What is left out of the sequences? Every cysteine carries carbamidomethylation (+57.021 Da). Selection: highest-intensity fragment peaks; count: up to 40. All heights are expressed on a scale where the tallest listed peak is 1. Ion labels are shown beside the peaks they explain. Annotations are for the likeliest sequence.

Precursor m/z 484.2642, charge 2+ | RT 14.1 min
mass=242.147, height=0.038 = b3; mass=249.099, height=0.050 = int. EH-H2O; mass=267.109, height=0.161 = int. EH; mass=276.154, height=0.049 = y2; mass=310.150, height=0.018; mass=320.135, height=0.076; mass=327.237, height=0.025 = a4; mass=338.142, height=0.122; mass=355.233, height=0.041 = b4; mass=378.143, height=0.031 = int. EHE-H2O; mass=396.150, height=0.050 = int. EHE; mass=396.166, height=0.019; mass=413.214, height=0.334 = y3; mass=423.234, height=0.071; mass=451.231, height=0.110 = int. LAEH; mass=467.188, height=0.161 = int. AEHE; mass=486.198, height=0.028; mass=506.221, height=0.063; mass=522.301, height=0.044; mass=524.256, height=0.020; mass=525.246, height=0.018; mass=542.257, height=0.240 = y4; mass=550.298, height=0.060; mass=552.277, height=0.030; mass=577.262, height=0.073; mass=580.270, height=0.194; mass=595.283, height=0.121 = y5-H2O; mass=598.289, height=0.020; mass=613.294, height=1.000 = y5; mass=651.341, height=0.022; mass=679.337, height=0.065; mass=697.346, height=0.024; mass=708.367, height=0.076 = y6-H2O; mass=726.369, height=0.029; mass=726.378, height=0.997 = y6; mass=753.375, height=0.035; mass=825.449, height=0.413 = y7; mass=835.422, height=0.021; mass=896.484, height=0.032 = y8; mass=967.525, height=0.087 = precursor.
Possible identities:
* AAVLAEHEK (confidence 99%)
Error: +0.4 ppm | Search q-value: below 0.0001 | Protein's organism: Caulobacter vibrioides | Neutral mass: 966.514 Da | Residues the ladder does not order: E8-K9

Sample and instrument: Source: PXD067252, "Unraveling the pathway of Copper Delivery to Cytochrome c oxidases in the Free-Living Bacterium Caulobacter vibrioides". This sample is of Caulobacter vibrioides NA1000 origin. Conditions of this sample: strain: NA1000; material: whole cells. The digest was prepared with trypsin. Measurements were performed with timsTOF Pro as the instrument.